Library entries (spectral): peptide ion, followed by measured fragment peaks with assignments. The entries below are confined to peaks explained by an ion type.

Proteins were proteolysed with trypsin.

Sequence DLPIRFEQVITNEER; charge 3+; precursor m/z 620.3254
304.157 36 y2
547.242 129 y4
643.346 134 PIRFE internal
648.292 677 y5
744.358 61 y6-NH3
761.372 316 y6
771.413 206 PIRFEQ internal
860.443 80 y7
871.462 73 b7
999.514 124 b8
1098.582 49 b9
1403.681 67 y11-NH3
1533.803 109 y12
1612.823 213 y13-H2O
1630.849 999 y13
Chance of being right: 99%